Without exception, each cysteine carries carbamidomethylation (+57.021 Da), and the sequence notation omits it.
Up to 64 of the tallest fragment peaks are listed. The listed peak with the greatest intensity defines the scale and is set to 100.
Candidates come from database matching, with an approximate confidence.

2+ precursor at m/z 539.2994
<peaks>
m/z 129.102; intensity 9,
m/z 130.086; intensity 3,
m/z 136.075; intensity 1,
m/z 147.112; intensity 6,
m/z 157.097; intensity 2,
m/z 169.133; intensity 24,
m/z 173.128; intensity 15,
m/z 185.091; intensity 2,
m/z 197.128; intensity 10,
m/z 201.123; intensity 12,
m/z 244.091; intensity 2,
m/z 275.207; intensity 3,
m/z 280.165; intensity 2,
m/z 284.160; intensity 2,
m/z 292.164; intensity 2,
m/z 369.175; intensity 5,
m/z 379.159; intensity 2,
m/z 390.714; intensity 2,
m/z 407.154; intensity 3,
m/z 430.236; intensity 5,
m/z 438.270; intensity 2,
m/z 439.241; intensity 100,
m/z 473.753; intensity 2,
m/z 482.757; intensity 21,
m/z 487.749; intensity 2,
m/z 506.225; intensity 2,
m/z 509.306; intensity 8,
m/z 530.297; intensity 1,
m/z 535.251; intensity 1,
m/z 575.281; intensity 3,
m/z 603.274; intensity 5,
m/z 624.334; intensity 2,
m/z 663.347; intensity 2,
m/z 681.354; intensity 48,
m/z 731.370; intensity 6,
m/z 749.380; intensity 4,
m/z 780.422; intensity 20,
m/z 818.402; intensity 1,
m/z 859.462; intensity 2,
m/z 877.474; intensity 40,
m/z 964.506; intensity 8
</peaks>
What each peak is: 147.11: y1; 275.21: y2; 438.27: y3; 509.31: y4; 624.33: y5; 681.35: y6; 780.42: y7; 390.71: y7^2; 877.47: y8; 439.24: y8^2; 964.51: y9; 482.76: y9^2; 201.12: b2; 129.10: y1-H2O; 130.09: y1-NH3; 663.35: y6-H2O; 859.46: y8-H2O; 430.24: y8-H2O^2; 473.75: y9-H2O^2; 280.17: b3-H2O; 173.13: a2; 530.30: parent-H2O^2; 157.10: int(VG); 169.13: int(PV-CO); 185.09: int(SP); 197.13: int(PV); 244.09: int(GDA); 284.16: int(SPV); 292.16: int(YK); 369.18: int(PVGD); 407.15: int(GDAY); 603.27: int(PVGDAY); 136.08: imm(Y)
Sequence: ISPVGDAYKK [confident, 99%]
Modified residues: none | Elemental formula: C49H80N12O15 | Calculated monoisotopic mass: 1076.5866 Da | Precursor error: -2.2 ppm | Explained intensity: 95% | Species: Homo sapiens | Precursor neutral mass: 1076.584 Da

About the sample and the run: Organism: Homo sapiens. The spectra were recorded with HCD fragmentation.